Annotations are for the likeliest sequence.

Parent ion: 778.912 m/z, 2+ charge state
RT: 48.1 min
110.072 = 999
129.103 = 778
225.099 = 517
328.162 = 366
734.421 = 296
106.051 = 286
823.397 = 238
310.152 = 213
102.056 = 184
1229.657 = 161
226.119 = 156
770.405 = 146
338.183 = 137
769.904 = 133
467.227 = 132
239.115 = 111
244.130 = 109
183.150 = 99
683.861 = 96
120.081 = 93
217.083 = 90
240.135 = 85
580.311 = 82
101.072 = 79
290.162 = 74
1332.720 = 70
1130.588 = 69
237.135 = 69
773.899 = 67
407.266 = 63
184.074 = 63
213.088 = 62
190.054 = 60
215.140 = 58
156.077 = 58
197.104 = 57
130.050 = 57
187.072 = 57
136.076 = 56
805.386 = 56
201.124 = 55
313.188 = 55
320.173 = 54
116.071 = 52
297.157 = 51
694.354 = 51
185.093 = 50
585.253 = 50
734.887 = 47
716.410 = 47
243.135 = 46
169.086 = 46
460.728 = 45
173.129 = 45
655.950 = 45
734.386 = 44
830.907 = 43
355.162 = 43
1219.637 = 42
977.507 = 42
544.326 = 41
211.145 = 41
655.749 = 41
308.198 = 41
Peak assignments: imm. H at 110.07; b2 at 225.10; y3 at 328.16; y7 at 734.42; b7 at 823.40; y3-H2O at 310.15; imm. E at 102.06; b11 at 1229.66; precursor-H2O++ isotope at 770.41; b3 at 338.18; precursor-H2O++ at 769.90; b4 at 467.23; internal HT at 239.12; internal PL-CO at 183.15; b12++ at 683.86; b5 at 580.31; y12 at 1332.72; b10 at 1130.59; internal VH at 237.14; internal PPLV at 407.27; internal IE-CO at 215.14; a2 at 197.10; b7-H2O at 805.39; internal SI at 201.12; b3-H2O at 320.17; b6 at 694.35; b13++ isotope at 734.89; y7-H2O at 716.41; internal IE at 243.14; b8++ at 460.73; internal SI-CO at 173.13; b13++ at 734.39; y11 at 1219.64; y9 at 977.51; internal PPLVH at 544.33; internal PL at 211.15; internal PPL at 308.20
Potential peptides:
* HSIELNEPPLVHTA (secure, 99%)
Calculated mass: 1555.7995 Da | Intensity explained: 65% | Cleavages seen: 11 of 13 | Source protein: Proteasome subunit beta type-6 (Psmb6, Q60692) | Residues: 99-112 | Species: Mus musculus | Precursor neutral mass: 1555.809 Da | Order not shown by the fragments: H1-S2, P9-L10

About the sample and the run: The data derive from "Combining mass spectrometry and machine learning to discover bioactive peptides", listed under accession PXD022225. The sample was sourced from Mus musculus. Recorded for this sample: material: brain; strain: C57BL/KS; genotype: Lepr db/+; health: lean control; time: age 15 weeks. No protease digestion was performed before the peptides were measured. Fragmentation type: HCD.